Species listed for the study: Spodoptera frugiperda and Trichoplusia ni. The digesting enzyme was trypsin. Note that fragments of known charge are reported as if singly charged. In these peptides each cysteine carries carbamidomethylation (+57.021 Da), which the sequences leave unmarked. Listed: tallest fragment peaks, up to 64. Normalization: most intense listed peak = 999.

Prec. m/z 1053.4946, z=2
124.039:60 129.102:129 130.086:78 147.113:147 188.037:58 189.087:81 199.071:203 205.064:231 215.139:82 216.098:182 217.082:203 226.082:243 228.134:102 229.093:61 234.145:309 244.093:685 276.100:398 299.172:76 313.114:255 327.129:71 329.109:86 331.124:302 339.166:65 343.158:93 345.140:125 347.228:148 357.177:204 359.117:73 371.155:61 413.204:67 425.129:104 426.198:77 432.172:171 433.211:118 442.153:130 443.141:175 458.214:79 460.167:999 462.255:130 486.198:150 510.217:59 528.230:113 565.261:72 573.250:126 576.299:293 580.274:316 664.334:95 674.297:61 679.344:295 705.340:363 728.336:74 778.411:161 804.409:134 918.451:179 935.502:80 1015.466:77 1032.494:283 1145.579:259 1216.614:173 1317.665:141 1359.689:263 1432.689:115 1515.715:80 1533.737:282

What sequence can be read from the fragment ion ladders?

The precursor appears at m/z 1053.4946 with charge 2+; its neutral mass is 2104.975 Da.

y series (read from the C-terminus; start 19.018, water plus a proton):
y1 147.113: +128.095 = K
y2 234.145: +87.032 = S
y3 347.228: +113.083 = L/I
y4 462.255: +115.027 = D
y5 576.299: +114.044 = N
y6 705.340: +129.041 = E
y7 804.409: +99.069 = V
y8 918.451: +114.042 = N
y9 1032.494: +114.043 = N
y10 1145.579: +113.085 = L/I
y11 1216.614: +71.035 = A
y12 1317.665: +101.051 = T
y13 1432.689: +115.024 = D
y14 1533.737: +101.048 = T
Delta (MH+ - last y): 572.24 = unidentified residues

b ladder (N-terminus first), start = proton (1.007):
b2 217.082: +216.075 = maybe D + T, or E + S; order not shown
b3 331.124: +114.042 = N
b4 460.167: +129.043 = E
b5 573.250: +113.083 = L/I
b6 674.297: +101.047 = T

Combined: (216.075 Da)NELTDTALNNVENDLSK. These steps give only the mass of each gap. Read L as L or I.

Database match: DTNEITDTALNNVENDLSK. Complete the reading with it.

Gap 216.075 -> DT (216.075)
The whole peptide comes to 2104.976 Da, against 2104.975 measured.

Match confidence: very strong, 99%
Fragment annotation:
mz,ion
129.102,y(1)-H2O
130.086,y(1)-NH3
147.113,y(1)
189.087,a(2)
199.071,b(2)-H2O
215.139,internal IT
216.098,internal TN
217.082,b(2)
226.082,internal NE-H2O
228.134,internal LN
229.093,internal NN
234.145,y(2)
244.093,internal NE
299.172,internal ALN
313.114,b(3)-H2O
327.129,internal TNE-H2O
331.124,b(3)
339.166,internal NEI-H2O
343.158,internal NVE
345.140,internal TNE
347.228,y(3)
357.177,internal NEI
359.117,internal END
432.172,a(4)
442.153,b(4)-H2O
443.141,b(4)-NH3
460.167,b(4)
462.255,y(4)
573.250,b(5)
576.299,y(5)
674.297,b(6)
705.340,y(6)
804.409,y(7)
918.451,y(8)
1015.466,y(9)-NH3
1032.494,y(9)
1145.579,y(10)
1216.614,y(11)
1317.665,y(12)
1432.689,y(13)
1515.715,y(14)-H2O
1533.737,y(14)